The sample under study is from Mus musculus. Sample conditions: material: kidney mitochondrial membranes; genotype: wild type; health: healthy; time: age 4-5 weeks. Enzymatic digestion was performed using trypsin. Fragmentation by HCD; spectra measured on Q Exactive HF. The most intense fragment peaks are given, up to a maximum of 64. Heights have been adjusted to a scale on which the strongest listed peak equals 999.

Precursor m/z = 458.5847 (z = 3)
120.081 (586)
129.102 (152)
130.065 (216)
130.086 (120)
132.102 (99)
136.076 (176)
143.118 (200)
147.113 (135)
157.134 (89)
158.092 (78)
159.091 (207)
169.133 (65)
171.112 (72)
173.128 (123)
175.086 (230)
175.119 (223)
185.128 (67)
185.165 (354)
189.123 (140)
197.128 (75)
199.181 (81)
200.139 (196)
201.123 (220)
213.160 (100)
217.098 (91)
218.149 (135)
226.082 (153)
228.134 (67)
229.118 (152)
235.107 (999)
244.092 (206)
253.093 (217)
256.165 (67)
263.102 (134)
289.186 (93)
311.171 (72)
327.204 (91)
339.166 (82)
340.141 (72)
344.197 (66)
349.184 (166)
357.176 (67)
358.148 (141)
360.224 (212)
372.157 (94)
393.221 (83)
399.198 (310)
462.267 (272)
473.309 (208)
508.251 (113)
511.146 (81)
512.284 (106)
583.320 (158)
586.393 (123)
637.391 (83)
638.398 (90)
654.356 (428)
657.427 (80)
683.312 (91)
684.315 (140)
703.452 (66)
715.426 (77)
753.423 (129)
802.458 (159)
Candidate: WSDGGITALIAAAK
Est. probability: 99%
Modifications: none | Calculated mass: 1372.7351 Da | Mass error: -2.0 ppm | Intensity explained: 18% | Bond coverage: 7 of 13 | Organism: Mus musculus | Stretches of unproven order: W1-T7
Peak annotations: y2-NH3 at 201.123; y4 at 360.224; y5 at 473.309; imm. W at 159.091; y2-H2O at 200.139; y1-H2O at 129.102; y1 at 147.113; y2 at 218.149; y6 at 586.393; y1-NH3 at 130.086; y3 at 289.186; y7 at 657.427